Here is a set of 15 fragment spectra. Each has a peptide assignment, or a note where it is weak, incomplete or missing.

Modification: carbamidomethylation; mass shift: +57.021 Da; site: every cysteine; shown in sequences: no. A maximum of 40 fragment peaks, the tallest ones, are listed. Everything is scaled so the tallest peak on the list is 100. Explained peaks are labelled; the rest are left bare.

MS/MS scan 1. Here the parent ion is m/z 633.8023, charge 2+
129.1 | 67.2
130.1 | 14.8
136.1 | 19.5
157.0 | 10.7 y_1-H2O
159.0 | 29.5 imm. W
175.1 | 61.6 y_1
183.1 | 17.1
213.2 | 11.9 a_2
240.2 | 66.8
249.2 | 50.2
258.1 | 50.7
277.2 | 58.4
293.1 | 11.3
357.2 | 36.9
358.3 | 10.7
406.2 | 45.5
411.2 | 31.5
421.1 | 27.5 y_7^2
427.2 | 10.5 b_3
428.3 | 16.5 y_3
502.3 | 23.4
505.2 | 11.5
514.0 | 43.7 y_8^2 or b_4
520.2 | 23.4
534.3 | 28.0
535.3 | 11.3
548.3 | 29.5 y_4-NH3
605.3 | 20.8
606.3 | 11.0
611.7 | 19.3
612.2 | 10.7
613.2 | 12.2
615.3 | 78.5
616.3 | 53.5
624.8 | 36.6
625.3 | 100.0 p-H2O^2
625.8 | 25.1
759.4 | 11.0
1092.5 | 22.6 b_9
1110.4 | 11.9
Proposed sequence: (-17.03)-QEWSSTHPRR (very likely)
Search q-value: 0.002; Source protein: Cornulin (CRNN, Q9UBG3); Organism: Homo sapiens

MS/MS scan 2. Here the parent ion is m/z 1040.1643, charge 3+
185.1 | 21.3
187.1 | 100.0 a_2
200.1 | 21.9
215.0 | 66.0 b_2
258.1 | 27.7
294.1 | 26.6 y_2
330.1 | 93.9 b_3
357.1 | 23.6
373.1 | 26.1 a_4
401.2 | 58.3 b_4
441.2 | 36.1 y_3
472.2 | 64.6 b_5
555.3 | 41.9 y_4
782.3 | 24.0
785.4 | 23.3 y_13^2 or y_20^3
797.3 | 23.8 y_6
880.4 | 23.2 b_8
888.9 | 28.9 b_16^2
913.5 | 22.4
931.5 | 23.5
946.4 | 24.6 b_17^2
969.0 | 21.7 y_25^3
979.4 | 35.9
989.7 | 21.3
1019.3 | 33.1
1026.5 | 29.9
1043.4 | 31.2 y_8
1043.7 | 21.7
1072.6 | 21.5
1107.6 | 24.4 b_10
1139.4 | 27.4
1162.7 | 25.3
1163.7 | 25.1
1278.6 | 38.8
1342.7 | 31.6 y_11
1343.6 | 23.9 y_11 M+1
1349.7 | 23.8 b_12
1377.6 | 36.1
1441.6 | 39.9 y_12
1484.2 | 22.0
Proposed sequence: DVDAAYMNKVELEAKVDALMDEINFM(+15.99)K (near certain)
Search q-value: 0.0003; Source protein: Keratin, type II cytoskeletal 5 (KRT5, P13647); Organism: Homo sapiens

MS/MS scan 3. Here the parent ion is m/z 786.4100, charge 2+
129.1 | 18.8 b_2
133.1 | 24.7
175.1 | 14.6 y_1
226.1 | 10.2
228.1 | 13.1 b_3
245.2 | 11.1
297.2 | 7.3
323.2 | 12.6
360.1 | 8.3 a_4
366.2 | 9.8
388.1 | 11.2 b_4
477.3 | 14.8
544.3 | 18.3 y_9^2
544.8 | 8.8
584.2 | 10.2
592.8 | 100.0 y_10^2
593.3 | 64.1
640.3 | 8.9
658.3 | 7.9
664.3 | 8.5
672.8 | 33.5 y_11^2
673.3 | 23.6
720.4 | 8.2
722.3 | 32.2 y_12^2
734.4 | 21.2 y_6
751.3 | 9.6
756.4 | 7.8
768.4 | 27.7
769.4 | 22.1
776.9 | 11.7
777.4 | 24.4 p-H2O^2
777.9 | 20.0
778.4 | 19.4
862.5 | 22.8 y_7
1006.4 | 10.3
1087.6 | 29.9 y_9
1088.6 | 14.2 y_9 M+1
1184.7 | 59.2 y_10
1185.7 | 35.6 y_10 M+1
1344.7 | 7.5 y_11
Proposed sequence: AGVCPPKKSAQCLR (near certain)
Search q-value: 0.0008; Source protein: Antileukoproteinase (SLPI, P03973); Organism: Homo sapiens

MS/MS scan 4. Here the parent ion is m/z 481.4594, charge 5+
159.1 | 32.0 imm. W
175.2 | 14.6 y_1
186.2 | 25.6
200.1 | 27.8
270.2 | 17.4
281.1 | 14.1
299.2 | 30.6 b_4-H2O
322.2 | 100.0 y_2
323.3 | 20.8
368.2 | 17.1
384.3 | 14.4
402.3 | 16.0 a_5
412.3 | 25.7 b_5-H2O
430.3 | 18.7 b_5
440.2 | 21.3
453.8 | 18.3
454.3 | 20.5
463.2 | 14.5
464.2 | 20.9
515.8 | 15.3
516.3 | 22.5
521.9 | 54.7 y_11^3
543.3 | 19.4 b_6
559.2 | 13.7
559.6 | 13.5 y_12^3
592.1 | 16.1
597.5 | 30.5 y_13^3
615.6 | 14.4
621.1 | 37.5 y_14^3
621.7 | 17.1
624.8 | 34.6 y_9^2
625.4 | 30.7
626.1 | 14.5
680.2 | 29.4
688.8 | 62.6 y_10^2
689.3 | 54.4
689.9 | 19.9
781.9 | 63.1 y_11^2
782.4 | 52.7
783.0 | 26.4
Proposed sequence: AASSLLANLWQYNKLHRDFR (very likely)
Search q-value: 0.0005; Source protein: Plakophilin-3 (PKP3, Q9Y446); Organism: Homo sapiens

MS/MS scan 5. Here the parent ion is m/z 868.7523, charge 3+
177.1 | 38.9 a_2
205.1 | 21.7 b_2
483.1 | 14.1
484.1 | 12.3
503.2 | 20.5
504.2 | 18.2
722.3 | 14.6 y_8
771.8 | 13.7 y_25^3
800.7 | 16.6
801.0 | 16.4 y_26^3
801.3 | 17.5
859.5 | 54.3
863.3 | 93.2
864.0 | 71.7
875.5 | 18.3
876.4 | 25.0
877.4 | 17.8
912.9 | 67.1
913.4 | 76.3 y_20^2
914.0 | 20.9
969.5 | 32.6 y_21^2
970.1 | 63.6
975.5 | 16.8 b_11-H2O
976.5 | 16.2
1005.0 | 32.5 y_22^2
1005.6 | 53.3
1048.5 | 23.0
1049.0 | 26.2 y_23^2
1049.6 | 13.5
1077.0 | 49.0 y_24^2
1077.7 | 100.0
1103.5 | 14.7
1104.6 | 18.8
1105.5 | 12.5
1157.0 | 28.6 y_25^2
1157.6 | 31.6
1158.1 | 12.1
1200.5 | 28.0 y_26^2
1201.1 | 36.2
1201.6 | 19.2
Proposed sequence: GFSCGSAIVGGGKRGAFSSVSMSGGAGR (very likely)
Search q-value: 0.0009; Source protein: Keratin, type II cytoskeletal 4 (KRT4, P19013); Organism: Homo sapiens

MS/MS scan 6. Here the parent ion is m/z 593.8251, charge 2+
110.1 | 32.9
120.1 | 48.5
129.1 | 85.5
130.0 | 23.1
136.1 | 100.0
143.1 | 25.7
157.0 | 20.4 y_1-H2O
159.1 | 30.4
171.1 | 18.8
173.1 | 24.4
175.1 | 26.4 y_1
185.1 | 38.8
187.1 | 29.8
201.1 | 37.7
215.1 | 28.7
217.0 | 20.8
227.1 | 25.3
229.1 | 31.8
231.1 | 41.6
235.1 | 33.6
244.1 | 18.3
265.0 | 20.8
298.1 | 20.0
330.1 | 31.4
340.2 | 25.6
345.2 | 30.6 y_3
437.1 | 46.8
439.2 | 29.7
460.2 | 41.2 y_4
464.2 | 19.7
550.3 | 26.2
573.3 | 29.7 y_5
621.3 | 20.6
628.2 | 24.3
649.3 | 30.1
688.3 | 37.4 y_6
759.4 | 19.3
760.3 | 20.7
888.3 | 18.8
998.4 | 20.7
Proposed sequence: QALVSDLDGLR (very likely)
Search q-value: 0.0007; Source protein: Isoform Gamma of Tripartite motif-containing protein 3 (TRIM3, O75382-3); Organism: Homo sapiens

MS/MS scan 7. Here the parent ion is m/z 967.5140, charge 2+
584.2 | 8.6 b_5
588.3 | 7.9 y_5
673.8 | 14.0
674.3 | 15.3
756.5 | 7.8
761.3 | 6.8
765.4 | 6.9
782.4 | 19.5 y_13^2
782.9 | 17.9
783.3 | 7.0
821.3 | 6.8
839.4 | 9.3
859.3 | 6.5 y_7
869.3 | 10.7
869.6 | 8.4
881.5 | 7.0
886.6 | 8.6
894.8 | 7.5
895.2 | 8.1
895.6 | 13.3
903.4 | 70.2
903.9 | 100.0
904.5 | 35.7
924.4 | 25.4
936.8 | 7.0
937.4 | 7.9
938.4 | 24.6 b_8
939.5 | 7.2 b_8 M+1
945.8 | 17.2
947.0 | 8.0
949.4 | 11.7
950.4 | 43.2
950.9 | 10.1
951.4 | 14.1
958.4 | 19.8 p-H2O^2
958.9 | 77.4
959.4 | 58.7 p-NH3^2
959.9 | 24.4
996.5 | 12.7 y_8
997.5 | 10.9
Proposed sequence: LQEGRQPEHRDVTLQK (very likely)
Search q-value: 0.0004; Source protein: Periplakin (PPL, O60437); Organism: Homo sapiens

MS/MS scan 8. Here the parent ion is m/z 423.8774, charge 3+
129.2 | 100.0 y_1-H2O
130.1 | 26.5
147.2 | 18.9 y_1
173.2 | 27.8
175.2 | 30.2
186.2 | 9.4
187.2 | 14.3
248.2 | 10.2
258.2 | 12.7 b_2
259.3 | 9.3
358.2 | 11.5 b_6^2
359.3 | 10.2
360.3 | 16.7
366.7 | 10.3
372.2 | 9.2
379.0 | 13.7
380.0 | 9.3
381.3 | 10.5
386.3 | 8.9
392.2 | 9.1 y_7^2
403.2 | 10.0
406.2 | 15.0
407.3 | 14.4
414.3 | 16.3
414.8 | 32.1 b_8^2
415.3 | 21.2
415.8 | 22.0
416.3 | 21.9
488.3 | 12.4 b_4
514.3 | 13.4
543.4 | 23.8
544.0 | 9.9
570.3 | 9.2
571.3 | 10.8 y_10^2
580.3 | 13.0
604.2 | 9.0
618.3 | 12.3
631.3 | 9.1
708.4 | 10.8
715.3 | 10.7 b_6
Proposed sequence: QETELNGGFFK (very likely)
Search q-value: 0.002; Source protein: Protein crumbs homolog 1 (CRB1, P82279); Organism: Homo sapiens

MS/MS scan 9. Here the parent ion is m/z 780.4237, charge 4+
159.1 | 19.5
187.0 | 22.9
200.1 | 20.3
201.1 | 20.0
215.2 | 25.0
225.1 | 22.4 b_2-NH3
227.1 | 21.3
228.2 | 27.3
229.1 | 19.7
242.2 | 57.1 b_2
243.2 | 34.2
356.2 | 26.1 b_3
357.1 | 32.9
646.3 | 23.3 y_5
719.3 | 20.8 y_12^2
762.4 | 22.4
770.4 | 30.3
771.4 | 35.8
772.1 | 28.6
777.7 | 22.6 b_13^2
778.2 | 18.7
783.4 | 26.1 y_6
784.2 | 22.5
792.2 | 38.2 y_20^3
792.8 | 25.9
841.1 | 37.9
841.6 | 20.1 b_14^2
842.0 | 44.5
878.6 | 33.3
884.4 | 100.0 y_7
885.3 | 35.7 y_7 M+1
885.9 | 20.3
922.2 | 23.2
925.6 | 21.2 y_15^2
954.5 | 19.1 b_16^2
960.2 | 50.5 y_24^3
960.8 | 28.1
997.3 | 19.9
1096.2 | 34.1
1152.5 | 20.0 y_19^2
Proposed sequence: LQNLEFALNLLRQQPEVEVTHETLQR (very likely)
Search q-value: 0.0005; Source protein: Periplakin (PPL, O60437); Organism: Homo sapiens

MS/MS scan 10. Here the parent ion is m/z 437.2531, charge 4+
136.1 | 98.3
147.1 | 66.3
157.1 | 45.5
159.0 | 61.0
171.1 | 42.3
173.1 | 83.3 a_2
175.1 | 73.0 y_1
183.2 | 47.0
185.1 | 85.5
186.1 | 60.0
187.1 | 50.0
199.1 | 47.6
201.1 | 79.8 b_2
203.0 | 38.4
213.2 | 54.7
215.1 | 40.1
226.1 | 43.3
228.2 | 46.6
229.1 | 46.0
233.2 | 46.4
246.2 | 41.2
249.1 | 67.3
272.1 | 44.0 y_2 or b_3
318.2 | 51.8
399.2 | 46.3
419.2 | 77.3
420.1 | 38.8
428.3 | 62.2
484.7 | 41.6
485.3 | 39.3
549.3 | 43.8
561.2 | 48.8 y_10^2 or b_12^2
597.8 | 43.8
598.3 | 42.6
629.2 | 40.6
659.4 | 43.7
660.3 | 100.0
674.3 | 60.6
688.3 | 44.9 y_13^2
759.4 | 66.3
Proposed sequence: (+42.01)-ASAVSPANLPAVLLQPR (toss-up)

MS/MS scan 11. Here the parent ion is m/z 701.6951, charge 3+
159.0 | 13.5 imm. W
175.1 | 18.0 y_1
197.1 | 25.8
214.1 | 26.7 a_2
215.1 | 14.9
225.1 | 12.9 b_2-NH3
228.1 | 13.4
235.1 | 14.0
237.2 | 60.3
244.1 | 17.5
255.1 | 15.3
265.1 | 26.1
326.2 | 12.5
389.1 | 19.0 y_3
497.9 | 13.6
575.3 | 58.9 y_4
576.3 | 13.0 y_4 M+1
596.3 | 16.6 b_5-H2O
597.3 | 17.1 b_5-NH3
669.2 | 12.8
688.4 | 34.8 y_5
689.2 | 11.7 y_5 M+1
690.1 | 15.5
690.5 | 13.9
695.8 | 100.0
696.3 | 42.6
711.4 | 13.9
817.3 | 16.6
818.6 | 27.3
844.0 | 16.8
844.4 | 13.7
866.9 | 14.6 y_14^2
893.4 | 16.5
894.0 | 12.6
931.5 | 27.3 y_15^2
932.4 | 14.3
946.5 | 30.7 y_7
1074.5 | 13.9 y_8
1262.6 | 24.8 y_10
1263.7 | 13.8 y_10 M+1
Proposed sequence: QLENEVKSTQEEIWTLR (near certain)
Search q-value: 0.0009; Source protein: Periplakin (PPL, O60437); Organism: Homo sapiens

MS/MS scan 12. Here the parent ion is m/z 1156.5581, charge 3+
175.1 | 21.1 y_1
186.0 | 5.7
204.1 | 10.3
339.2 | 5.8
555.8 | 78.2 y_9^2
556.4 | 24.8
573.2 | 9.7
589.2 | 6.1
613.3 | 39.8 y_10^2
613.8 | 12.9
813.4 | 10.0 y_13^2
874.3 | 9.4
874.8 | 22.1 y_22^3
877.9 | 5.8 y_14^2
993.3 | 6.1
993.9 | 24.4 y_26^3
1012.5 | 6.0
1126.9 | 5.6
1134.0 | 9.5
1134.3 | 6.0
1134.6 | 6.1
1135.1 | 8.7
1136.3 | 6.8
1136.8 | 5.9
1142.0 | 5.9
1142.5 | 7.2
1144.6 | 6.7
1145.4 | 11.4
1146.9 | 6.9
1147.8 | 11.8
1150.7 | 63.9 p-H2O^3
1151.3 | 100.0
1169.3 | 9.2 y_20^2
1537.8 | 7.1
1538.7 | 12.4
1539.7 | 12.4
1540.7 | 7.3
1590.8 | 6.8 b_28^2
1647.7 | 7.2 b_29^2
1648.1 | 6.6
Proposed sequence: CVTEGQGDRQPTVVGEEWVDDHSRETVILR (toss-up)

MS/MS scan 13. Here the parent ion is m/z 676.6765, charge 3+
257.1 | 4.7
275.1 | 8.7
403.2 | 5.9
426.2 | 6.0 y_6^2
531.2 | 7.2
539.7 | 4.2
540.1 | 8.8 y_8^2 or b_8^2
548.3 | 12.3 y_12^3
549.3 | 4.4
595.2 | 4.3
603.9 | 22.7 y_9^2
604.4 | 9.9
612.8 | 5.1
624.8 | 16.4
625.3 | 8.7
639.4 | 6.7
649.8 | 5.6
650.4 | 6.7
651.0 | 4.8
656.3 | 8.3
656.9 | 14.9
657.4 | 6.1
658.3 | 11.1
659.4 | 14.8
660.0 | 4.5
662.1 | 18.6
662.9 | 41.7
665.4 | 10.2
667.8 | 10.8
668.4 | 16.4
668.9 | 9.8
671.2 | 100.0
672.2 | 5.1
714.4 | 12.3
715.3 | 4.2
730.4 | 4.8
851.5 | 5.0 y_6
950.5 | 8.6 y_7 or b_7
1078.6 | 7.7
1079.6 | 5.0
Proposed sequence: EKQCYLQQVKQFCIR (very likely)
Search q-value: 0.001; Source protein: E3 ubiquitin-protein ligase RNF213 (RNF213, Q63HN8); Organism: Homo sapiens

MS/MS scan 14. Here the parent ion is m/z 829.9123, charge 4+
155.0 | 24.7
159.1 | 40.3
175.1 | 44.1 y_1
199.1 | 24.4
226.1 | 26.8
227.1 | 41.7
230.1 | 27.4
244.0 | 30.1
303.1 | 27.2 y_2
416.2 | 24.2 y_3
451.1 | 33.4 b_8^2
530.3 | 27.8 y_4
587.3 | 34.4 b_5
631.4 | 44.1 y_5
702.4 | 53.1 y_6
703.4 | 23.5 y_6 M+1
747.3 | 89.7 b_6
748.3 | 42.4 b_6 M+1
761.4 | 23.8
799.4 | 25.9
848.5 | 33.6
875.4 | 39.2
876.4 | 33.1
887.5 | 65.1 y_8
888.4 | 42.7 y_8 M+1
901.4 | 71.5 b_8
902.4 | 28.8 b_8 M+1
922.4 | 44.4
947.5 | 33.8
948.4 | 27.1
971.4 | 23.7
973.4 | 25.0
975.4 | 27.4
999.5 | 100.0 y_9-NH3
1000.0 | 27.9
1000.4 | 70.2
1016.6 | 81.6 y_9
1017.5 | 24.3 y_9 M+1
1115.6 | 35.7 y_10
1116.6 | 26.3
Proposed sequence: VREAMCPGVSGEDSSLLLATQVEGQATNLQR (very likely)
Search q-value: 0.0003; Source protein: Junction plakoglobin (JUP, P14923); Organism: Homo sapiens

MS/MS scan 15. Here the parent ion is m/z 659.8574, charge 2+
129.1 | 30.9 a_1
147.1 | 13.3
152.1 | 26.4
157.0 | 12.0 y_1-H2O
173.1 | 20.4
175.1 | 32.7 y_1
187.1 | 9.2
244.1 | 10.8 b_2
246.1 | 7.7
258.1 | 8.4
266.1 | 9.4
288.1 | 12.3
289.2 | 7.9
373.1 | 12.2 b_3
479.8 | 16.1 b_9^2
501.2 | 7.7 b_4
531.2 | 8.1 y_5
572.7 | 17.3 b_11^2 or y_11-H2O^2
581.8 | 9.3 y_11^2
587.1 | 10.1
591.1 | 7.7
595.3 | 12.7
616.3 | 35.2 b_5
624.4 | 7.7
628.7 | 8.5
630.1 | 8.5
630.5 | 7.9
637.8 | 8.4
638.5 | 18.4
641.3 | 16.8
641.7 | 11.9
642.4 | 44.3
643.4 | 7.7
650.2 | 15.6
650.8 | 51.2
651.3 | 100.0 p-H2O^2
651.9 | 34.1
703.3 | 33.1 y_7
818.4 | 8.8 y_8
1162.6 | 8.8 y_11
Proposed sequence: RSEKDTAAVVSR (near certain)
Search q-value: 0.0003; Source protein: Rab11 family-interacting protein 1 (RAB11FIP1, Q6WKZ4); Organism: Homo sapiens

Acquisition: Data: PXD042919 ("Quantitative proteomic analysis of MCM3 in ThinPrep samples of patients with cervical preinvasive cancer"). The sample derives from Homo sapiens. The enzyme used for digestion was trypsin. Fragments were measured at unit resolution, so match them within 0.5 m/z.